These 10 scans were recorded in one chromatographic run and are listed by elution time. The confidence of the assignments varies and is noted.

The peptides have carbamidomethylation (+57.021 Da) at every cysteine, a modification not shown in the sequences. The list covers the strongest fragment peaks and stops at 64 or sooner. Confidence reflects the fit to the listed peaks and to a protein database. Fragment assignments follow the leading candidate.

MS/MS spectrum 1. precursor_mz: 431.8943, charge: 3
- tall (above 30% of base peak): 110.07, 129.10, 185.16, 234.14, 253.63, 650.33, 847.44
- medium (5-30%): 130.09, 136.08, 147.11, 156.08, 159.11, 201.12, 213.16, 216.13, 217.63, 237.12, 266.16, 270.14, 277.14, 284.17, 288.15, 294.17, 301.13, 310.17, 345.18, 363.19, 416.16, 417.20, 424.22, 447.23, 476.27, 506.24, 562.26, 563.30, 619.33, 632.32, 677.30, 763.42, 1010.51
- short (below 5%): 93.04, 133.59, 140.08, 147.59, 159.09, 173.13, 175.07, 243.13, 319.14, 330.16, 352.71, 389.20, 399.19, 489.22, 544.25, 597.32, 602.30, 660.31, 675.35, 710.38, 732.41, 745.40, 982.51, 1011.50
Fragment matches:
147.11: y1 +K
284.17: y2 +H
447.23: y3 +Y
562.26: y4 +D
675.35: y5 +I
294.17: b2 +HR
147.59: b2^2
506.24: b4 +PD
253.63: b4^2
619.33: b5 +L
310.17: b5^2
732.41: b6 +I
847.44: b7 +D
424.22: b7^2
1010.51: b8 +Y
129.10: y1-18
130.09: y1-17
266.16: y2-18
544.25: y4-18
277.14: b2-17
489.22: b4-17
602.30: b5-17
982.51: a8
301.13: internal YH
416.16: internal DYH
110.07: immonium H
136.08: immonium Y
Top hit: HRPDLIDYHK, probability 0.99
Mods: none
Chemical formula: C58H88N18O16
Precursor error: -1.2 ppm
Share of listed intensity explained: 48%
Bond coverage: 7 of 9
Likely interfering peptide: VISSIESK/2 at m/z 431.75, with b2 213.16, y2 234.14, y3 363.19, y5 563.30, y6 650.33, y7 763.42

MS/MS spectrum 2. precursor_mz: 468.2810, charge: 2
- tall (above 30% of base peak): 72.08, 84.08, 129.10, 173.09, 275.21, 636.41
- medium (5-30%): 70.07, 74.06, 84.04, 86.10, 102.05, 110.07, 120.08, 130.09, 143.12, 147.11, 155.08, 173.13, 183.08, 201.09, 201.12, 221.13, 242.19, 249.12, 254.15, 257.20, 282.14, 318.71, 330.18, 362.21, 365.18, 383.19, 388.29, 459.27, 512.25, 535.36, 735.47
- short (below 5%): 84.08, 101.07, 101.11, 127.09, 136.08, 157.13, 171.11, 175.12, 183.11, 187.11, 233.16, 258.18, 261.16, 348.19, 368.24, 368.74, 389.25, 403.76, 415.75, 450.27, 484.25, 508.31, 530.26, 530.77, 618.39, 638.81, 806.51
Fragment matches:
147.11: y1 +K
275.21: y2 +K
388.29: y3 +L
535.36: y4 +F
636.41: y5 +T
318.71: y5^2
735.47: y6 +V
368.24: y6^2
806.51: y7 +A
403.76: y7^2
201.09: b2 +EA
129.10: y1-18
130.09: y1-17
257.20: y2-18
258.18: y2-17
618.39: y5-18
183.08: b2-18
282.14: b3-18
383.19: b4-18
530.26: b5-18
102.05: a1
173.09: a2
459.27: parent-18^2
143.12: internal AV-28
171.11: internal AV
173.13: internal VT-28
183.11: internal VT-18
201.12: internal VT
221.13: internal TF-28
233.16: internal FL-28
242.19: internal LK
249.12: internal TF
261.16: internal FL
330.18: internal VTF-18
348.19: internal VTF
362.21: internal TFL
389.25: internal FLK
72.08: immonium V
74.06: immonium T
84.04: immonium E-18
84.08: immonium K-17
86.10: immonium L/I
101.11: immonium K
120.08: immonium F
Top hit: EAVTFLKK, probability 0.99
Mods: none
Chemical formula: C44H74N10O12
Precursor error: -1.4 ppm
Share of listed intensity explained: 88%
Bond coverage: 7 of 7

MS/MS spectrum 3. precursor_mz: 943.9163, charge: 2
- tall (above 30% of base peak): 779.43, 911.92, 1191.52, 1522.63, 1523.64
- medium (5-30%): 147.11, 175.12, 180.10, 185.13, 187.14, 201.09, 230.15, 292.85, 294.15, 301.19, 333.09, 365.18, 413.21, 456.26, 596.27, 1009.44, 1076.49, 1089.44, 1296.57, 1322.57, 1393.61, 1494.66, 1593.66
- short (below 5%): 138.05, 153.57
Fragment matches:
147.11: y1 +K
294.15: y2 +M(ox)
365.18: y3 +A
1089.44: y9
185.13: b2 +LA
1076.49: b9
1191.52: b10 +D
596.27: b10^2
1322.57: b11 +M
1393.61: b12 +A
1522.63: b13 +E
1593.66: b14 +A
230.15: y2-64
301.19: y3-64
911.92: parent-64^2
201.09: internal AE
1523.64: b13 13C
Top hit: LAEQAERYDDMAEAM(ox)K, probability 0.99
Mods: oxidation on M15
Chemical formula: C77H123N21O30S2
Precursor error: -0.3 ppm
Share of listed intensity explained: 72%
Bond coverage: 9 of 15

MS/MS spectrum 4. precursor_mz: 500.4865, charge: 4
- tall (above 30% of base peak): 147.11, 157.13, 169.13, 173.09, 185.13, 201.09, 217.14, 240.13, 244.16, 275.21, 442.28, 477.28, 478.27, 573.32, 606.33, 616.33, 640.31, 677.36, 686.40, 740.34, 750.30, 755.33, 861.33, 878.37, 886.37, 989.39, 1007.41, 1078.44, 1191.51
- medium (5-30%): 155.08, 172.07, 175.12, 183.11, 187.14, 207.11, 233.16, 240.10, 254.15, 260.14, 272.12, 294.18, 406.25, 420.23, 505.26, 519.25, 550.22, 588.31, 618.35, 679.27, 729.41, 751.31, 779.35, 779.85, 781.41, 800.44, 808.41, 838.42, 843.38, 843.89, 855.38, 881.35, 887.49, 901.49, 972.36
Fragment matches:
147.11: y1 +K
275.21: y2 +K
406.25: y3 +M
477.28: y4 +A
606.33: y5 +E
677.36: y6 +A
808.41: y7 +M
779.35: y13^2
843.38: y14^2 +Q
185.13: b2 +LA
1191.51: b10
588.31: y5-18
157.13: a2
272.12: internal AEA
550.22: internal RYDD
779.85: y13^2 13C
Top hit: LAEQAERYDDMAEAMKK, probability 0.98
Mods: none
Chemical formula: C83H135N23O30S2
Precursor error: -0.9 ppm
Share of listed intensity explained: 25%
Bond coverage: 10 of 16

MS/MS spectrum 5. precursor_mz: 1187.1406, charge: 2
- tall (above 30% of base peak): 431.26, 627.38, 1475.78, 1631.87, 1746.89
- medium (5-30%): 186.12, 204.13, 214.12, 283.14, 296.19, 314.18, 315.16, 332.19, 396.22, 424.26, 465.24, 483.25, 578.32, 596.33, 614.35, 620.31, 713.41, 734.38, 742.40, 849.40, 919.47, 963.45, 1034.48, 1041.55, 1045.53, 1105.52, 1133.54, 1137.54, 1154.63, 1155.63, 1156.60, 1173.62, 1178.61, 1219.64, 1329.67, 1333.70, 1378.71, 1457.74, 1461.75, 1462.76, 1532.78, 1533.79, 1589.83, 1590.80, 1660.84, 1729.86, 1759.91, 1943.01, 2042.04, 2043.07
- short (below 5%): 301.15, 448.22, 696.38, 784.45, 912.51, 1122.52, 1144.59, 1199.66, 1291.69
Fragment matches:
204.13: y2 +GK
332.19: y3 +Q
431.26: y4 +V
627.38: y6 +PV
742.40: y7 +D
912.51: y9 +AV
1041.55: y10 +E
1154.63: y11 +L
1291.69: y12 +H
1378.71: y13 +S
1475.78: y14 +P
1589.83: y15 +N
1660.84: y16 +A
1759.91: y17 +V
214.12: b2 +NV
301.15: b3 +S
614.35: b6 +LSL
713.41: b7 +V
784.45: b8 +A
1219.64: b12
1461.75: b14 +LE
1532.78: b15 +A
1631.87: b16 +V
1746.89: b17 +D
1943.01: b19 +PV
314.18: y3-18
315.16: y3-17
283.14: b3-18
396.22: b4-18
483.25: b5-18
596.33: b6-18
1729.86: b17-17
186.12: a2
1178.61: parent-17^2
296.19: internal PVV
424.26: internal PVVQ
1155.63: y11 13C
1462.76: b14 13C
1533.79: b15 13C
Top hit: NVSLSLVANPSHLEAVDPVVQGK, probability 0.99
Mods: none
Chemical formula: C104H173N29O34
Precursor error: -1.4 ppm
Share of listed intensity explained: 73%
Bond coverage: 17 of 22

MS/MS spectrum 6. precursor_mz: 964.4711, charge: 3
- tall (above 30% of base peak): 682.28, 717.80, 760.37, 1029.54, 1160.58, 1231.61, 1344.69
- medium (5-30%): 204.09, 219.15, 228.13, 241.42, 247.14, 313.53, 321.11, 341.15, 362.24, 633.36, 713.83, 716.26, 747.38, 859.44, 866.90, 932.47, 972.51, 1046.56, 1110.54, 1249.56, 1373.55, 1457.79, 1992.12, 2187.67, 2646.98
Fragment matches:
760.37: y8
859.44: y9 +V
972.51: y10 +L
1029.54: y11 +G
1160.58: y12 +M
1231.61: y13 +A
1344.69: y14 +L
1457.79: y15 +I
716.26: b6
682.28: b12^2
717.80: b13^2 +A
228.13: internal VGA
Top hit: FSHDNDPEVAHNAILAMGLVGAGTNNAR, probability 0.90
Mods: none
Chemical formula: C122H191N39O41S
Precursor error: +4.6 ppm
Share of listed intensity explained: 66%
Bond coverage: 10 of 27

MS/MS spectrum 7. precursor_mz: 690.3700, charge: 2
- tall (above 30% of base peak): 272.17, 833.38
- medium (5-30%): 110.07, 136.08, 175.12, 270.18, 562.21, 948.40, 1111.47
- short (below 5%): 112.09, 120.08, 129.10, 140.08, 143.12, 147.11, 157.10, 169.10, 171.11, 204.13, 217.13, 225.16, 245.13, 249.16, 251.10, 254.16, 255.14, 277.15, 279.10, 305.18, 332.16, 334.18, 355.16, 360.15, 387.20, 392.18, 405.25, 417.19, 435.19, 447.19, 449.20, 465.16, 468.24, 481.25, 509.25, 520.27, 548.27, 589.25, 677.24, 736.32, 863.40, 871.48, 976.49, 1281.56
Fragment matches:
147.11: y1 +K
204.13: y2 +G
305.18: y3 +T
871.48: y8
509.25: b4
863.40: b7 +PEQ
976.49: b8 +L
129.10: y1-18
355.16: b3-17
481.25: a4
110.07: immonium H
120.08: immonium F
Top hit: (pyro)-QLFHPEQLVTGK, probability 0.90
Mods: cyclisation to pyroglutamate on the N-terminus
Chemical formula: C64H98N16O18
Precursor error: +0.7 ppm
Share of listed intensity explained: 11%
Bond coverage: 6 of 11
Likely interfering peptide: VGIYDPFSDDPR/2 at m/z 690.82, with b2 157.10, y1 175.12, b3 270.18, y2 272.17, y3 387.20, b5 548.27, y5 589.25, y6 736.32, y7 833.38, y8 948.40, y9 1111.47, y11 1281.56

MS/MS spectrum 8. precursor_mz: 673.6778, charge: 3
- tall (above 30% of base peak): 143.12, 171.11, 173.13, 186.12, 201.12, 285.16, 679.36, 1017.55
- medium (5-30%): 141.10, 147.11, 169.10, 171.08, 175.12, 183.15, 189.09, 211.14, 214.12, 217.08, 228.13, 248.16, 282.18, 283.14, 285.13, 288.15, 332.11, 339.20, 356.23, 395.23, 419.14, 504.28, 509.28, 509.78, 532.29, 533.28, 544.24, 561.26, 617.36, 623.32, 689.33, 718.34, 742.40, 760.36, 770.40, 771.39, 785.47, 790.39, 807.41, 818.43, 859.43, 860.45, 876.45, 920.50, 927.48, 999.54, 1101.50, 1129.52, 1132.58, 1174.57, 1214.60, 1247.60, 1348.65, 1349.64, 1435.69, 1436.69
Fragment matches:
147.11: y1 +K
248.16: y2 +T
395.23: y3 +F
532.29: y4 +H
679.36: y5 +F
807.41: y6 +Q
920.50: y7 +L
1017.55: y8 +P
509.28: y8^2
1132.58: y9 +D
1247.60: y10 +D
1348.65: y11 +T
1435.69: y12 +S
718.34: y12^2
171.11: b2 +GL
285.16: b3 +N
790.39: y6-17
999.54: y8-18
859.43: y15-17^2
143.12: a2
171.08: internal ST-18
173.13: internal SL-28
183.15: internal PL-28
186.12: internal NV-28
189.09: internal ST
201.12: internal SL
211.14: internal PL
214.12: internal NV
217.08: internal TD
228.13: internal LN
288.15: internal SLS
332.11: internal TDD
339.20: internal PLQ
419.14: internal STDD
623.32: internal PLQFH
770.40: internal PLQFHF
509.78: y8^2 13C
1349.64: y11 13C
1436.69: y12 13C
Top hit: GLNVSLSTDDPLQFHFTK, probability 0.99
Mods: none
Chemical formula: C91H139N23O29
Precursor error: +0.3 ppm
Share of listed intensity explained: 77%
Bond coverage: 14 of 17

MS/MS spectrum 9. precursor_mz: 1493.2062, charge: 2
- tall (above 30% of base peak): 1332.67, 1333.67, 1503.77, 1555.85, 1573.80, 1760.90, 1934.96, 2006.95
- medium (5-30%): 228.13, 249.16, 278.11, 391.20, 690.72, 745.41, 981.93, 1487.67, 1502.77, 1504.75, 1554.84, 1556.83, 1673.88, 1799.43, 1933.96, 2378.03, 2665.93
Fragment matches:
745.41: y6
1332.67: y12
1502.77: y14 +GI
1573.80: y15 +A
391.20: b3 +IYN
249.16: a2
228.13: internal VAG
1333.67: y12 13C
Top hit: IYNLNDDM(ox)ACSVAGITSDANVLTNELR, probability 0.60

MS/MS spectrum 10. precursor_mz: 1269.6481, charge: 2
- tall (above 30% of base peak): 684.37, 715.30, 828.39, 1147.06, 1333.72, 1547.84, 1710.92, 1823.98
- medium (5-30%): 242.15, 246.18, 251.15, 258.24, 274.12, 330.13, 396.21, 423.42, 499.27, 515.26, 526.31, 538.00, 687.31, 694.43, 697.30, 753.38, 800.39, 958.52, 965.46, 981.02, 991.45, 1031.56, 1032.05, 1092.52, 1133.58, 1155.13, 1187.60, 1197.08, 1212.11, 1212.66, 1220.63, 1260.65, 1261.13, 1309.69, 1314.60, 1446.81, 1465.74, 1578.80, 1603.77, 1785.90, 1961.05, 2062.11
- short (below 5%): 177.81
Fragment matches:
246.18: y2 +VK
753.38: y6
965.46: y8 +PD
1220.63: y10 +VR
1333.72: y11 +I
1446.81: y12 +L
1547.84: y13 +T
1710.92: y14 +Y
1823.98: y15 +L
1961.05: y16 +H
981.02: y16^2
2062.11: y17 +T
1031.56: y17^2
1212.11: y20^2 +DVF
330.13: b3 +DDV
715.30: b6 +FTH
828.39: b7 +L
991.45: b8 +Y
1785.90: b15
1147.06: b19^2
697.30: b6-18
1187.60: b20-18^2
687.31: a6
1260.65: parent-18^2
1261.13: parent-17^2
251.15: internal HL
Top hit: DDVFTHLYTLIVRPDNTYEVK, probability 0.99
Mods: none
Chemical formula: C116H176N28O36
Precursor error: +0.6 ppm
Share of listed intensity explained: 75%
Bond coverage: 13 of 20

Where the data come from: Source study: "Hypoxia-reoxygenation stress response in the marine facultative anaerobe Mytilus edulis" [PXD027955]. Derived from Mytilus edulis. Sample conditions: material: digestive gland mitochondria; extract: phosphoprotein enrichment; treatment: hypoxia-reoxygenation (10 min anoxia, 15 min reoxygenation). The peptides result from digestion with trypsin. Spectra were acquired on Q Exactive.